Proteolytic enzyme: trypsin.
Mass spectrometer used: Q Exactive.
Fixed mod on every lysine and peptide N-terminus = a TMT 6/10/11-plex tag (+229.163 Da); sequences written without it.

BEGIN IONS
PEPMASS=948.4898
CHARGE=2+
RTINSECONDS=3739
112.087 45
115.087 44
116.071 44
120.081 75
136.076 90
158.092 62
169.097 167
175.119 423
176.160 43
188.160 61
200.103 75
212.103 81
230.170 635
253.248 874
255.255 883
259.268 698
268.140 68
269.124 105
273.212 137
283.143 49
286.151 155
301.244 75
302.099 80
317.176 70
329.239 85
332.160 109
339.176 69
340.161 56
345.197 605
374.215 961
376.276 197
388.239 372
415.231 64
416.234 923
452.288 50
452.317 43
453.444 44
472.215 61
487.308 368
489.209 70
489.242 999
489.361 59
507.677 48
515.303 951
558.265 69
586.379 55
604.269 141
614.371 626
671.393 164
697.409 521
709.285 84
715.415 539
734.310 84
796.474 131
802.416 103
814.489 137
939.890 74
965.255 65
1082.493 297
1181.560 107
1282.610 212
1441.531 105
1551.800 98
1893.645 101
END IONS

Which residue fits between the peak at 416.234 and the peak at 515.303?
Between the peaks lies a gap of 99.069, matching valine (V), for which the residue mass is 99.068.

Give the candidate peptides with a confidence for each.
  DAVVTAPVYFDDAQR (99%)

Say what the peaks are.
489.242 y4, 374.215 y3, 515.303 b3, 416.234 b2, 230.170 cleaved tag, 614.371 b4, 345.197 b1, 715.415 b5, 697.409 b5-H2O, 175.119 y1, 388.239 a2, 487.308 a3, 1282.610 y11, 169.097 AP internal, 286.151 y2-NH3, 604.269 y5, 1181.560 y10, 136.076 immonium Y, 734.310 y6-NH3, 302.099 DDA internal, 120.081 immonium F, 200.103 AQ internal, 158.092 y1-NH3, 472.215 y4-NH3, 586.379 a4, 112.087 immonium R-NH3

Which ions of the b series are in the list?
b1, b2, b3, b4 and b5.

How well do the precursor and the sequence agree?
The theoretical value, m/z 948.4887, yields a relative error of +1.2 ppm.